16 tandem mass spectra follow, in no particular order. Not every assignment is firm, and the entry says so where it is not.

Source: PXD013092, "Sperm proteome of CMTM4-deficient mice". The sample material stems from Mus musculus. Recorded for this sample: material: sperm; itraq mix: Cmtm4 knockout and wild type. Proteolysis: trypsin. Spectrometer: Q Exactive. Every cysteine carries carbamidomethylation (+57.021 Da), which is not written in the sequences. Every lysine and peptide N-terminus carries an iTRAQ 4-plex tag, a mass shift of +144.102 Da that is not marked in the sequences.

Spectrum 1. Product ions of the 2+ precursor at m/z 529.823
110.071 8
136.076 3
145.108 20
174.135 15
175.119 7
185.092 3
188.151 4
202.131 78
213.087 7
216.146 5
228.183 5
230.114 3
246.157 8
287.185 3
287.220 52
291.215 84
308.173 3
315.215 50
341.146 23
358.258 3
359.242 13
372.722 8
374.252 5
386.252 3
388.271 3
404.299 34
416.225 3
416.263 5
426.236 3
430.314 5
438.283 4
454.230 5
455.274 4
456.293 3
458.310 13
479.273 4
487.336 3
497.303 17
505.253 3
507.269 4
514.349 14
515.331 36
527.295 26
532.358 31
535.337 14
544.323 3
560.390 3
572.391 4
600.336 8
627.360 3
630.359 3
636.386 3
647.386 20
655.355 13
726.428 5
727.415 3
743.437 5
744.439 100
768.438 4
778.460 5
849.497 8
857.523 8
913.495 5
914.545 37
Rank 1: GLPDQLK
Conf.: 99%
Modifications: only the fixed ones
Matched intensity: 73%
Backbone bonds with an ion: 6 of 6
Peaks accounted for: 291.22 [y1] | 404.30 [y2] | 532.36 [y3] | 647.39 [y4] | 744.44 [y5] | 372.72 [y5(2+)] | 857.52 [y6] | 202.13 [b1] | 315.22 [b2] | 527.30 [b4] | 655.36 [b5] | 768.44 [b6] | 514.35 [y3-H2O] | 515.33 [y3-NH3] | 630.36 [y4-NH3] | 726.43 [y5-H2O] | 727.42 [y5-NH3] | 174.14 [a1] | 287.22 [a2] | 627.36 [a5] | 185.09 [internal-PD-CO] | 213.09 [internal-PD] | 341.15 [internal-PDQ] | 454.23 [internal-LPDQ] | 145.11 [tag ion]

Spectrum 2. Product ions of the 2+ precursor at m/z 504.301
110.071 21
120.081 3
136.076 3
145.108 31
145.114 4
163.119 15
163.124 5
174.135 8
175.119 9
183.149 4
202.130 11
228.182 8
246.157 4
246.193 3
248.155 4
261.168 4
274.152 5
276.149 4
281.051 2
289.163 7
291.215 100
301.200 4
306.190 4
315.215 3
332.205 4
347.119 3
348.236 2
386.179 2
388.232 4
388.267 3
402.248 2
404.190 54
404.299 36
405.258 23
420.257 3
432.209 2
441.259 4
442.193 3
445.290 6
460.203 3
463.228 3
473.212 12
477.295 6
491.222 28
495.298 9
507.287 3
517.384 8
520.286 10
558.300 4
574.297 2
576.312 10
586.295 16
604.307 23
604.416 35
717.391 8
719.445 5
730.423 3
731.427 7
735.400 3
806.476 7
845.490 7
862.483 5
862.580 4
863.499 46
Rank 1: GSDSLIK
Conf.: 98%
Modifications: only the fixed ones
Matched intensity: 61%
Backbone bonds with an ion: 6 of 6
Peaks accounted for: 291.22 [y1] | 404.30 [y2] | 517.38 [y3] | 604.42 [y4] | 719.45 [y5] | 806.48 [y6] | 202.13 [b1] | 289.16 [b2] | 404.19 [b3] | 491.22 [b4] | 604.31 [b5] | 717.39 [b6] | 386.18 [b3-H2O] | 473.21 [b4-H2O] | 586.30 [b5-H2O] | 174.14 [a1] | 261.17 [a2] | 463.23 [a4] | 576.31 [a5] | 495.30 [prec-H2O(2+)] | 145.11 [tag ion]

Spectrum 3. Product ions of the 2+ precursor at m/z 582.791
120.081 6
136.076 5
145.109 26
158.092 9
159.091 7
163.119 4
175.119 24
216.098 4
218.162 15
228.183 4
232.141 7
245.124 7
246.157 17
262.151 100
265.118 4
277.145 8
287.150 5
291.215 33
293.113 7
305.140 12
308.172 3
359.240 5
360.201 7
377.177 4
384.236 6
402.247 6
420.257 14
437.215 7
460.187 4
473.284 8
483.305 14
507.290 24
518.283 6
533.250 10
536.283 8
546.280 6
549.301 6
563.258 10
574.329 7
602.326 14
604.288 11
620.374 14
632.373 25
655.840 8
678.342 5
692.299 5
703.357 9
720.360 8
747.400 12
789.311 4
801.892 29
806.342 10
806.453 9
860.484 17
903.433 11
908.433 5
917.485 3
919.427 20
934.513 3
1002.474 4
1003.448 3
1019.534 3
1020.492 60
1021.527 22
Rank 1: TLNEWDSR
Conf.: 99%
Modifications: only the fixed ones
Matched intensity: 39%
Backbone bonds with an ion: 7 of 7
Peaks accounted for: 175.12 [y1] | 262.15 [y2] | 377.18 [y3] | 563.26 [y4] | 692.30 [y5] | 806.34 [y6] | 919.43 [y7] | 246.16 [b1] | 359.24 [b2] | 473.28 [b3] | 602.33 [b4] | 903.43 [b6] | 158.09 [y1-NH3] | 245.12 [y2-NH3] | 789.31 [y6-NH3] | 218.16 [a1] | 574.33 [a4] | 159.09 [imm W] | 145.11 [tag ion]

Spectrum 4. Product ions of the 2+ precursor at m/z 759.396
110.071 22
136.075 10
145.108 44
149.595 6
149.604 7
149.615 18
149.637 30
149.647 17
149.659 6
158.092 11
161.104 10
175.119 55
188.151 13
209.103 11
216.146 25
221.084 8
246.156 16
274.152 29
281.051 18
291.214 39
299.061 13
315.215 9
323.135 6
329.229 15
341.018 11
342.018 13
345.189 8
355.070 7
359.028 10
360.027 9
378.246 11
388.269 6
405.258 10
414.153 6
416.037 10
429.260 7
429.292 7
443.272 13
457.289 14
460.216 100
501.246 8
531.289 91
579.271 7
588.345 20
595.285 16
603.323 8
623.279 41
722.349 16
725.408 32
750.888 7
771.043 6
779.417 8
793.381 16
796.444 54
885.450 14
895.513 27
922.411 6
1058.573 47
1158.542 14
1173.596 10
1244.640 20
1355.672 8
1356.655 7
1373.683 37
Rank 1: EADYVAHATQLR
Conf.: 99%
Modifications: only the fixed ones
Matched intensity: 52%
Backbone bonds with an ion: 9 of 11
Peaks accounted for: 175.12 [y1] | 588.35 [y5] | 725.41 [y6] | 796.44 [y7] | 895.51 [y8] | 1058.57 [y9] | 1173.60 [y10] | 1244.64 [y11] | 274.15 [b1] | 345.19 [b2] | 460.22 [b3] | 623.28 [b4] | 722.35 [b5] | 793.38 [b6] | 501.25 [b8(2+)] | 158.09 [y1-NH3] | 779.42 [y7-NH3] | 246.16 [a1] | 595.29 [a4] | 750.89 [prec-NH3(2+)] | 209.10 [internal-AH] | 110.07 [imm H] | 136.08 [imm Y] | 145.11 [tag ion]

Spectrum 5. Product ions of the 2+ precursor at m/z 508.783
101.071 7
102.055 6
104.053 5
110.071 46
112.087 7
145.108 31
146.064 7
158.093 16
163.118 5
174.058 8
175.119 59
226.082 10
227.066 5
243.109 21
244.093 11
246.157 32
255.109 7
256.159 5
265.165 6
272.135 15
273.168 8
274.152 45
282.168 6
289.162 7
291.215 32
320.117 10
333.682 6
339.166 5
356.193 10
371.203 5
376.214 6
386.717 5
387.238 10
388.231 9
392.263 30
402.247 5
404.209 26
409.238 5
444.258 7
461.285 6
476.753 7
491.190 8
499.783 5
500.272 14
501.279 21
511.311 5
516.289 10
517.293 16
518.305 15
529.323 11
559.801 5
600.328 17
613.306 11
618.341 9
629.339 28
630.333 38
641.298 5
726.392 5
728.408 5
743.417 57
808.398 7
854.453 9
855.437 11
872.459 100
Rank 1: EINQVNR
Conf.: 99%
Modifications: only the fixed ones
Matched intensity: 49%
Backbone bonds with an ion: 6 of 6
Peaks accounted for: 175.12 [y1] | 289.16 [y2] | 388.23 [y3] | 516.29 [y4] | 630.33 [y5] | 743.42 [y6] | 274.15 [b1] | 387.24 [b2] | 501.28 [b3] | 629.34 [b4] | 728.41 [b5] | 158.09 [y1-NH3] | 272.14 [y2-NH3] | 371.20 [y3-NH3] | 613.31 [y5-NH3] | 726.39 [y6-NH3] | 246.16 [a1] | 499.78 [prec-H2O(2+)] | 500.27 [prec-NH3(2+)] | 243.11 [internal-NQ] | 356.19 [internal-INQ] | 101.07 [imm Q] | 102.06 [imm E] | 112.09 [imm R-NH3] | 145.11 [tag ion]

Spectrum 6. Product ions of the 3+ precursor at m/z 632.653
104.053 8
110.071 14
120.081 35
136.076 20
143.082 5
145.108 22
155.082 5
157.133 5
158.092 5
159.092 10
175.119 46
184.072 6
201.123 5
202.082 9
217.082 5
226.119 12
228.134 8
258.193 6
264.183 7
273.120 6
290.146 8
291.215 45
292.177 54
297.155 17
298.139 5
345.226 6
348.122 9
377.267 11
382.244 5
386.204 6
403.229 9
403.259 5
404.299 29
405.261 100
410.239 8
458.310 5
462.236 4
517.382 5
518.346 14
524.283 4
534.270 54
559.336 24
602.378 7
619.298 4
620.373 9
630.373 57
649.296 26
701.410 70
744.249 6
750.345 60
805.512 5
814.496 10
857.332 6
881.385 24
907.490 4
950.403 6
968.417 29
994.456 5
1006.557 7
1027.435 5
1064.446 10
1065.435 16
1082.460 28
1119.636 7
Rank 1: FIPGAALNSMTDMLDR
Conf.: 99%
Modifications: only the fixed ones
Matched intensity: 77%
Backbone bonds with an ion: 14 of 15
Peaks accounted for: 175.12 [y1] | 290.15 [y2] | 403.23 [y3] | 534.27 [y4] | 649.30 [y5] | 750.35 [y6] | 881.39 [y7] | 968.42 [y8] | 1082.46 [y9] | 292.18 [b1] | 405.26 [b2] | 559.34 [b4] | 630.37 [b5] | 701.41 [b6] | 814.50 [b7] | 158.09 [y1-NH3] | 273.12 [y2-NH3] | 386.20 [y3-NH3] | 950.40 [y8-H2O] | 1064.45 [y9-H2O] | 1065.44 [y9-NH3] | 264.18 [a1] | 377.27 [a2] | 602.38 [a5] | 143.08 [internal-AA] | 155.08 [internal-PG] | 184.07 [internal-NS-H2O] | 202.08 [internal-NS] | 217.08 [internal-TD] | 226.12 [internal-PGA] | 228.13 [internal-LN] | 297.16 [internal-PGAA] | 348.12 [internal-MTD] | 410.24 [internal-PGAAL] | 524.28 [internal-PGAALN] | 104.05 [imm M] | 120.08 [imm F] | 145.11 [tag ion]

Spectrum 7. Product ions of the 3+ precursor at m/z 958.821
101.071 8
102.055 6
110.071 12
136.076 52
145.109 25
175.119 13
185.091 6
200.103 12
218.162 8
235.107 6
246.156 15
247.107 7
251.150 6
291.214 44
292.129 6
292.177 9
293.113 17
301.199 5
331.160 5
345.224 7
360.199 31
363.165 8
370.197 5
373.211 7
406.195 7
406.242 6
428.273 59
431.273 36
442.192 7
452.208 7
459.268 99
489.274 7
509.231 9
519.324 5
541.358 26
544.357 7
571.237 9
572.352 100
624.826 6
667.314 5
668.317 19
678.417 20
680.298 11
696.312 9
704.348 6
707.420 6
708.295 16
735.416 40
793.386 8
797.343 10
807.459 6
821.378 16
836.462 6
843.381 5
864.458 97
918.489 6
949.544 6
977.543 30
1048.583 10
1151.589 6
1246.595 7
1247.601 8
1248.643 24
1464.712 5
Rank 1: TNVLYELAQYASEPSEQEHLHK
Conf.: 99%
Modifications: only the fixed ones
Matched intensity: 82%
Backbone bonds with an ion: 16 of 21
Peaks accounted for: 291.21 [y1] | 428.27 [y2] | 541.36 [y3] | 678.42 [y4] | 807.46 [y5] | 1151.59 [y8] | 1248.64 [y9] | 624.83 [y9(2+)] | 1464.71 [y11] | 246.16 [b1] | 360.20 [b2] | 459.27 [b3] | 572.35 [b4] | 735.42 [b5] | 864.46 [b6] | 977.54 [b7] | 1048.58 [b8] | 918.49 [y6-NH3] | 218.16 [a1] | 431.27 [a3] | 544.36 [a4] | 707.42 [a5] | 836.46 [a6] | 949.54 [a7] | 185.09 [internal-PS] | 200.10 [internal-AQ] | 235.11 [internal-YA] | 251.15 [internal-HL] | 292.13 [internal-QY] | 293.11 [internal-YE] | 363.17 [internal-AQY] | 406.20 [internal-LYE] | 442.19 [internal-PSEQ] | 571.24 [internal-PSEQE] | 708.30 [internal-PSEQEH] | 101.07 [imm Q] | 102.06 [imm E] | 110.07 [imm H] | 136.08 [imm Y] | 145.11 [tag ion]

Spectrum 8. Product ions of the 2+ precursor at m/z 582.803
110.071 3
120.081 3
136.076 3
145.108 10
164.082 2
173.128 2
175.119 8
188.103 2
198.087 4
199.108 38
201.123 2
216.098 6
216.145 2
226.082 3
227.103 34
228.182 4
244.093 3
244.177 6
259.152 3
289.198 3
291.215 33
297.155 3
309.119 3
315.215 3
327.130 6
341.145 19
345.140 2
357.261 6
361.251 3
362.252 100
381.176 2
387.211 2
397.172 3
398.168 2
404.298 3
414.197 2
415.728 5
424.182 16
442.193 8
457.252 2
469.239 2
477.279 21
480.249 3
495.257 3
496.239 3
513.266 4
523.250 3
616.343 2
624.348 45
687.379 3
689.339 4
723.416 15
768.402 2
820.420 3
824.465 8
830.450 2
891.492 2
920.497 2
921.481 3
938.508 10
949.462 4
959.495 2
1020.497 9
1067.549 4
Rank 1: AECLAMLGR
Conf.: 70%
Peaks accounted for: 175.12 [y1] | 820.42 [y7] | 949.46 [y8] | 216.15 [b1] | 689.34 [b5] | 145.11 [tag ion]

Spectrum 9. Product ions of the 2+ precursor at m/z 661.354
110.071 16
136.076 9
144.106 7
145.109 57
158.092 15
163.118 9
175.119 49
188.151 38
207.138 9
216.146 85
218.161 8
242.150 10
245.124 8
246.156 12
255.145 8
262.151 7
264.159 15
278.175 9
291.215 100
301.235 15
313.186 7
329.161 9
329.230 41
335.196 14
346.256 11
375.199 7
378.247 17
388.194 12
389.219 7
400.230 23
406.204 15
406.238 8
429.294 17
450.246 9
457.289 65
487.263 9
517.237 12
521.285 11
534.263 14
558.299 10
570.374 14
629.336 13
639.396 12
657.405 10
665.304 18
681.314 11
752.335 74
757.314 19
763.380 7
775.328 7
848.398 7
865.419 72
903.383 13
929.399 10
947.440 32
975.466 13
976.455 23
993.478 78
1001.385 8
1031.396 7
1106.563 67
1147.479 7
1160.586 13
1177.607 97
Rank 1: AIQLSMQGSSR
Conf.: 99%
Modifications: only the fixed ones
Matched intensity: 59%
Backbone bonds with an ion: 9 of 10
Peaks accounted for: 175.12 [y1] | 262.15 [y2] | 406.20 [y4] | 534.26 [y5] | 665.30 [y6] | 752.34 [y7] | 865.42 [y8] | 993.48 [y9] | 1106.56 [y10] | 216.15 [b1] | 329.23 [b2] | 457.29 [b3] | 570.37 [b4] | 657.41 [b5] | 158.09 [y1-NH3] | 245.12 [y2-NH3] | 388.19 [y4-H2O] | 517.24 [y5-NH3] | 848.40 [y8-NH3] | 975.47 [y9-H2O] | 976.46 [y9-NH3] | 639.40 [b5-H2O] | 188.15 [a1] | 301.24 [a2] | 429.29 [a3] | 242.15 [internal-IQ] | 145.11 [tag ion]

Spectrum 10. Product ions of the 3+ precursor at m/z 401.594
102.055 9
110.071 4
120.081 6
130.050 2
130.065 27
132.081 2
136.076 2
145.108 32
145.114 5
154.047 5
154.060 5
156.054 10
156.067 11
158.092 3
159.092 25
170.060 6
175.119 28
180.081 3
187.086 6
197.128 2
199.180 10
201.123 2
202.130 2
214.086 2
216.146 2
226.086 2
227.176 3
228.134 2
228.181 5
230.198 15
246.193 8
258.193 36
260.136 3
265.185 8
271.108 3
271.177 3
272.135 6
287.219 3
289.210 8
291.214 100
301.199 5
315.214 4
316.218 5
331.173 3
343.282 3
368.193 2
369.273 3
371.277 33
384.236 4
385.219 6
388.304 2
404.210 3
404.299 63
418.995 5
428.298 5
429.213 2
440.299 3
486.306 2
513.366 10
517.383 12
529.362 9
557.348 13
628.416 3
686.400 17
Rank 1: IIWELIK
Conf.: 45%
Other candidates: LIWEILK (prob. 45%)
The I/L forms fit the peaks equally well.
Peaks accounted for (first sequence): 291.21 [y1] | 404.30 [y2] | 517.38 [y3] | 216.15 [y4(3+)] | 258.19 [b1] | 371.28 [b2] | 686.40 [b4] | 628.42 [y4-H2O] | 230.20 [a1] | 343.28 [a2] | 529.36 [a3] | 199.18 [internal-LI-CO] | 227.18 [internal-LI] | 429.21 [internal-IWE] | 102.06 [imm E] | 159.09 [imm W] | 145.11 [tag ion]

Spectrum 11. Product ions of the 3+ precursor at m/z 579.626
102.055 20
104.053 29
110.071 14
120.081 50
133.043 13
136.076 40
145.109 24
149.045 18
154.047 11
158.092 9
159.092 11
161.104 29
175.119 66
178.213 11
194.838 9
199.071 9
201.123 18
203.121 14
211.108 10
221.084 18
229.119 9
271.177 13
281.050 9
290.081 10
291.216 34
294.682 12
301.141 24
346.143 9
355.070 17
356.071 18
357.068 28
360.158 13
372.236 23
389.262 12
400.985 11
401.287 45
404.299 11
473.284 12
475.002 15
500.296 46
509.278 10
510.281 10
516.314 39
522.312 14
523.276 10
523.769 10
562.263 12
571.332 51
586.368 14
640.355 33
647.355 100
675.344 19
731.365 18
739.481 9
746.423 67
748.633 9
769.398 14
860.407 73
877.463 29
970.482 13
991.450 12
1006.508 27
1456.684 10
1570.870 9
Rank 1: VQQACEMVMDILR
Conf.: 99%
Modifications: only the fixed ones
Matched intensity: 54%
Backbone bonds with an ion: 10 of 12
Peaks accounted for: 175.12 [y1] | 401.29 [y3] | 516.31 [y4] | 647.36 [y5] | 746.42 [y6] | 877.46 [y7] | 1006.51 [y8] | 372.24 [b2] | 500.30 [b3] | 571.33 [b4] | 731.37 [b5] | 860.41 [b6] | 991.45 [b7] | 158.09 [y1-NH3] | 271.18 [y2-NH3] | 201.12 [internal-DI-CO] | 229.12 [internal-DI] | 290.08 [internal-CE] | 346.14 [internal-VMD] | 360.16 [internal-EMV] | 102.06 [imm E] | 104.05 [imm M] | 133.04 [imm C(cam)] | 145.11 [tag ion]

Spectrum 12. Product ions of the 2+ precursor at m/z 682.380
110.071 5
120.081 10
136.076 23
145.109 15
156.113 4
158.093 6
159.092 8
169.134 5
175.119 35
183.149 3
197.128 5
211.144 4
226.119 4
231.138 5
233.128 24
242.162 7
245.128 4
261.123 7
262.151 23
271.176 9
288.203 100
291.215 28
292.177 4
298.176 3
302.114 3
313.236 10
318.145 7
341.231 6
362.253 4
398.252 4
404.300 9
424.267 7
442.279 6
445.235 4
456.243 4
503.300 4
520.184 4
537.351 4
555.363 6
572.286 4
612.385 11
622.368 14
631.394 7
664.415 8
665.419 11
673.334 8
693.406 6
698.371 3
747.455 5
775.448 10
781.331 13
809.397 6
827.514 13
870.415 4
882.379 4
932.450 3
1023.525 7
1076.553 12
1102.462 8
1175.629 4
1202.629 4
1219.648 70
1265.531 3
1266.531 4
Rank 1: PVTLGYWDIR
Conf.: 99%
Modifications: only the fixed ones
Matched intensity: 45%
Backbone bonds with an ion: 8 of 9
Peaks accounted for: 175.12 [y1] | 288.20 [y2] | 809.40 [y6] | 1023.53 [y8] | 242.16 [b1] | 341.23 [b2] | 442.28 [b3] | 555.36 [b4] | 612.39 [b5] | 775.45 [b6] | 1076.55 [b8] | 158.09 [y1-NH3] | 271.18 [y2-NH3] | 572.29 [y4-NH3] | 424.27 [b3-H2O] | 537.35 [b4-H2O] | 313.24 [a2] | 747.46 [a6] | 302.11 [internal-WD] | 136.08 [imm Y] | 159.09 [imm W] | 145.11 [tag ion]

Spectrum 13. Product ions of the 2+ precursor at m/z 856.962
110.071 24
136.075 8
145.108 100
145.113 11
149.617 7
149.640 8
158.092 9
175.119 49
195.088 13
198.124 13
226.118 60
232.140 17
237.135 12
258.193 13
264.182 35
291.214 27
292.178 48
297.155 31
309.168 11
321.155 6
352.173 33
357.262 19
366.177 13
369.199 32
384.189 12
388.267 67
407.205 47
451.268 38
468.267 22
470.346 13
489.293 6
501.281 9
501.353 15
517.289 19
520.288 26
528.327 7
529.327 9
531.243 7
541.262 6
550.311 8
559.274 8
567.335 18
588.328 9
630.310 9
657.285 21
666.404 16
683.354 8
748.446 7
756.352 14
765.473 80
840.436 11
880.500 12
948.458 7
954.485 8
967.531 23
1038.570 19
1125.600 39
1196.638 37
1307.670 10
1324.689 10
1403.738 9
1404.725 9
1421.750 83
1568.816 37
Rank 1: FPQASASDVVVVHGR
Conf.: 99%
Modifications: only the fixed ones
Matched intensity: 66%
Backbone bonds with an ion: 14 of 14
Peaks accounted for: 175.12 [y1] | 232.14 [y2] | 369.20 [y3] | 468.27 [y4] | 567.34 [y5] | 666.40 [y6] | 765.47 [y7] | 880.50 [y8] | 967.53 [y9] | 1038.57 [y10] | 1125.60 [y11] | 1196.64 [y12] | 1324.69 [y13] | 1421.75 [y14] | 292.18 [b1] | 517.29 [b3] | 588.33 [b4] | 948.46 [b8] | 158.09 [y1-NH3] | 352.17 [y3-NH3] | 550.31 [y5-NH3] | 748.45 [y7-NH3] | 1307.67 [y13-NH3] | 1403.74 [y14-H2O] | 1404.73 [y14-NH3] | 264.18 [a1] | 489.29 [a3] | 195.09 [internal-HG] | 198.12 [internal-PQ-CO] | 226.12 [internal-PQ] | 237.14 [internal-VH] | 297.16 [internal-PQA] | 384.19 [internal-PQAS] | 110.07 [imm H] | 145.11 [tag ion]

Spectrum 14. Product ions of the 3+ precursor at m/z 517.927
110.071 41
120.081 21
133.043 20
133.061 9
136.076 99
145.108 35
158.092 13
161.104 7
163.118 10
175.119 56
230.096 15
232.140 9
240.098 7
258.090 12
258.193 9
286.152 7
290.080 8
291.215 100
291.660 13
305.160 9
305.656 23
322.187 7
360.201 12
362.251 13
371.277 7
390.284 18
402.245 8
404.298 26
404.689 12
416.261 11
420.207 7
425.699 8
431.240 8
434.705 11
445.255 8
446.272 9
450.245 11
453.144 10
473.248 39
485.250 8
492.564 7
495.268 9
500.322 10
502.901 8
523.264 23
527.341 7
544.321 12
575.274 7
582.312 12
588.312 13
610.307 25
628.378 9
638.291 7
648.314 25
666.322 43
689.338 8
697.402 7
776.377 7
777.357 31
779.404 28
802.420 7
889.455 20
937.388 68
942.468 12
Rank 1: QAEHYLSEFQR
Conf.: 99%
Modifications: only the fixed ones
Matched intensity: 44%
Backbone bonds with an ion: 6 of 10
Peaks accounted for: 175.12 [y1] | 450.25 [y3] | 666.32 [y5] | 779.40 [y6] | 942.47 [y7] | 473.25 [b3] | 610.31 [b4] | 305.66 [b4(2+)] | 689.34 [b10(2+)] | 158.09 [y1-NH3] | 286.15 [y2-NH3] | 648.31 [y5-H2O] | 445.26 [a3] | 582.31 [a4] | 110.07 [imm H] | 120.08 [imm F] | 136.08 [imm Y] | 145.11 [tag ion]

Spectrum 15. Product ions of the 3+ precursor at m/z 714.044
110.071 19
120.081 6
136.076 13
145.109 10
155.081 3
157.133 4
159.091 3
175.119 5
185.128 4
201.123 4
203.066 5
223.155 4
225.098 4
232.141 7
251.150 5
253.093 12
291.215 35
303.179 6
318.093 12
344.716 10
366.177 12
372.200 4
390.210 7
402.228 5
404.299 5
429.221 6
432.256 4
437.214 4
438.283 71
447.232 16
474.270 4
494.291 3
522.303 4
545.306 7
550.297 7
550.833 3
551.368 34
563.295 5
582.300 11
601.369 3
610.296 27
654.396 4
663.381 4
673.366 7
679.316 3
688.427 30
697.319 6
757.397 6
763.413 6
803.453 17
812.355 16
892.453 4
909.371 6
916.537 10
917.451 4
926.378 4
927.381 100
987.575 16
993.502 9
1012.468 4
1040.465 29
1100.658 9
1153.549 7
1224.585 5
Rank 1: SASGYSDDILAIDHLFK
Conf.: 99%
Modifications: only the fixed ones
Matched intensity: 86%
Backbone bonds with an ion: 15 of 16
Peaks accounted for: 291.22 [y1] | 438.28 [y2] | 551.37 [y3] | 688.43 [y4] | 344.72 [y4(2+)] | 803.45 [y5] | 402.23 [y5(2+)] | 916.54 [y6] | 987.58 [y7] | 494.29 [y7(2+)] | 1100.66 [y8] | 550.83 [y8(2+)] | 232.14 [b1] | 303.18 [b2] | 390.21 [b3] | 447.23 [b4] | 610.30 [b5] | 812.36 [b7] | 927.38 [b8] | 1040.47 [b9] | 1153.55 [b10] | 1224.59 [b11] | 757.40 [y12-NH3(2+)] | 372.20 [b3-H2O] | 429.22 [b4-H2O] | 679.32 [b6-H2O] | 909.37 [b8-H2O] | 582.30 [a5] | 1012.47 [a9] | 157.13 [internal-LA-CO] | 185.13 [internal-LA] | 203.07 [internal-SD] | 223.16 [internal-HL-CO] | 225.10 [internal-DH-CO] | 251.15 [internal-HL] | 253.09 [internal-DH] | 318.09 [internal-SDD] | 366.18 [internal-IDH] | 437.21 [internal-AIDH] | 110.07 [imm H] | 120.08 [imm F] | 136.08 [imm Y] | 145.11 [tag ion]

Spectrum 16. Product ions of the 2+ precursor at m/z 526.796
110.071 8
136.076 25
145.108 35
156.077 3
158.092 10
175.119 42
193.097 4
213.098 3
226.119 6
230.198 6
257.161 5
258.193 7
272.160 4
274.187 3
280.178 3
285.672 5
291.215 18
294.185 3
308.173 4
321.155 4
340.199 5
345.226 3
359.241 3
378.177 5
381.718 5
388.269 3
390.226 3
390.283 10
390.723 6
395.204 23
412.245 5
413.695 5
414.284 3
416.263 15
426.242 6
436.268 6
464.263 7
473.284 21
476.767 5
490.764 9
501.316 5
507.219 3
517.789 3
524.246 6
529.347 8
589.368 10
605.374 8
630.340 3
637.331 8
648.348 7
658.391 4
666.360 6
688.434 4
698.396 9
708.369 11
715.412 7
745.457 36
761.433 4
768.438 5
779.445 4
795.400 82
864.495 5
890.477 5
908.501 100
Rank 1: ISALEGYR
Conf.: 99%
Modifications: only the fixed ones
Matched intensity: 46%
Backbone bonds with an ion: 7 of 7
Peaks accounted for: 175.12 [y1] | 395.20 [y3] | 524.25 [y4] | 637.33 [y5] | 708.37 [y6] | 795.40 [y7] | 258.19 [b1] | 345.23 [b2] | 416.26 [b3] | 529.35 [b4] | 658.39 [b5] | 715.41 [b6] | 158.09 [y1-NH3] | 321.16 [y2-NH3] | 378.18 [y3-NH3] | 507.22 [y4-NH3] | 230.20 [a1] | 388.27 [a3] | 517.79 [prec-H2O(2+)] | 272.16 [internal-SAL] | 136.08 [imm Y] | 145.11 [tag ion]